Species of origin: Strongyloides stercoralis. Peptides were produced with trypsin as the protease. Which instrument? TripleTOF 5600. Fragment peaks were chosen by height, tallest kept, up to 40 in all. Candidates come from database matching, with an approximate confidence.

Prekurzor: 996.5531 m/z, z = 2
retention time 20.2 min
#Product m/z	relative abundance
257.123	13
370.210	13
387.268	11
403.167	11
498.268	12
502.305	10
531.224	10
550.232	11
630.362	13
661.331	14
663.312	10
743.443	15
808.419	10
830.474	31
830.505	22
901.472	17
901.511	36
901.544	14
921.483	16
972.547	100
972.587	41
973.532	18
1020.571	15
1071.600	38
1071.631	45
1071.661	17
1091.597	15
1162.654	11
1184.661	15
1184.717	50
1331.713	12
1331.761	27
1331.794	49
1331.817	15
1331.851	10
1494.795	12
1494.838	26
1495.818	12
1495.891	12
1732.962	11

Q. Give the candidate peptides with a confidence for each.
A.
  LQQQYFLVAASLQDIVR: 99%

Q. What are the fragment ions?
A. internal QQ (257.12); b3 (370.21); y3 (387.27); b4 (498.27); y4 (502.31); y5 (630.36); b5 (661.33); y6 (743.44); y7 (830.47); y8 (901.51); b7 (921.48); y9 (972.55); b8 (1020.57); y10 (1071.60); b9 (1091.60); y11 (1184.72); y12 (1331.76); y13 (1494.84); y15-H2O (1732.96)

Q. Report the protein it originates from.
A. Alpha-1,4 glucan phosphorylase (A0AAF5CYX5), residues 293 to 309 (other genes whose proteins hold it: 1).

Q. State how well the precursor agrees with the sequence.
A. The theoretical value, m/z 996.5493, yields a relative error of +3.8 ppm.

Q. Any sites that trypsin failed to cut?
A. Zero missed sites.